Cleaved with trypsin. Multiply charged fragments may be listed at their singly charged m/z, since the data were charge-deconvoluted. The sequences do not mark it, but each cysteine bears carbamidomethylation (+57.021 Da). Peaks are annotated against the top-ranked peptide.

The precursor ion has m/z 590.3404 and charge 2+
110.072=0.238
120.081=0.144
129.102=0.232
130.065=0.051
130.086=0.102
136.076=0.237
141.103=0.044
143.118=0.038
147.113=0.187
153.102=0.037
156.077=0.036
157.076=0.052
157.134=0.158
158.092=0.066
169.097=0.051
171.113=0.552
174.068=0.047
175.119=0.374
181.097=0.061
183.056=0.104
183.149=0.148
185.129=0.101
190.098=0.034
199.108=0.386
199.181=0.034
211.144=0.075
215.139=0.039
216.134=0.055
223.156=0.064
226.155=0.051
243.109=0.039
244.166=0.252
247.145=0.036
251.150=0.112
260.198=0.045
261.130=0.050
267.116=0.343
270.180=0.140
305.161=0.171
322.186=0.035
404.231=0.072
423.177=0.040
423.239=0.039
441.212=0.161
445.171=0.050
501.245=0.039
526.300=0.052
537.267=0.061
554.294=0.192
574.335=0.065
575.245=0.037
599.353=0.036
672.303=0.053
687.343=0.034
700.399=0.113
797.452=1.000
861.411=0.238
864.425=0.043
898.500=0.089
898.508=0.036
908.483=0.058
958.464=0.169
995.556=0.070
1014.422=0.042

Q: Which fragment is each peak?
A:
y1-H2O	129.102
y1-NH3	130.086
y1	147.113
a2	157.134
b2	185.129
y2-H2O	226.155
y2	244.166
PTNQ internal	441.212
PTNQL internal	554.294
y5	599.353
y6	700.399
y7	797.452
y8	898.500
y9	995.556

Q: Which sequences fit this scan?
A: IAPTPTNQLPK
Reliability: 0.99

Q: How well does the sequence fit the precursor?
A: Error +0.3 ppm vs. calculated m/z 590.3402.

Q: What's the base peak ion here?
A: The peak at m/z 797.452 belongs to y7, i.e. the last 7 residues (PTNQLPK), charge 1+.

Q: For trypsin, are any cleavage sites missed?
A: No site was missed.

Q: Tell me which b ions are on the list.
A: b2.